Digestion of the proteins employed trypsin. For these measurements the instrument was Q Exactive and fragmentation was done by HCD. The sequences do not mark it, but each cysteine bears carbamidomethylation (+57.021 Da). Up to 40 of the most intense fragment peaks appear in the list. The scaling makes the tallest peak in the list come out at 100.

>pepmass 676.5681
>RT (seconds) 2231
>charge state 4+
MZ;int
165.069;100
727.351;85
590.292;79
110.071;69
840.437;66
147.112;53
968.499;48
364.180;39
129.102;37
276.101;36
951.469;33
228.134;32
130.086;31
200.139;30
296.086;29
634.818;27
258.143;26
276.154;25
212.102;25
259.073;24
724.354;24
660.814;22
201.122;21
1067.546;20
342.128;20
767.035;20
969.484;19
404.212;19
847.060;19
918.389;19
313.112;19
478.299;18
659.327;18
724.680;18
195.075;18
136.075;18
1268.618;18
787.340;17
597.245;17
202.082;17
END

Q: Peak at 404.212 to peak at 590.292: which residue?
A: Difference 186.080, in line with tryptophan (W) (residue mass 186.079).

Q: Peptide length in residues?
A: Residue count: 21.

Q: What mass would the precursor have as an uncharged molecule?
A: 2702.243 Da. Working: subtract the proton mass 1.00728 from the m/z, then multiply by 4.

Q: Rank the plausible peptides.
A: M[Oxidation]QEQYRPEDIESNVQLHWQEK, secure

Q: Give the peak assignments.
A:
y1: 147.112
y2: 276.154
y3: 404.212
y4: 590.292
y5: 727.351
y5++: 364.180
y6: 840.437
y7: 968.499
y8: 1067.546
y10: 1268.618
y10++: 634.818
y17+++: 724.354
y18+++: 767.035
b2: 276.101
b9++: 597.245
y1-H2O: 129.102
y1-NH3: 130.086
y2-H2O: 258.143
y7-NH3: 951.469
b2-CH4SO: 212.102
b2-NH3: 259.073
VQ-CO internal: 200.139
SN internal: 202.082
VQ internal: 228.134
PED internal: 342.128
imm(H): 110.071
imm(Y): 136.075

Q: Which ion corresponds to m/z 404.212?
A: m/z 404.212 is y3: the last 3 residues (QEK), charge 1+.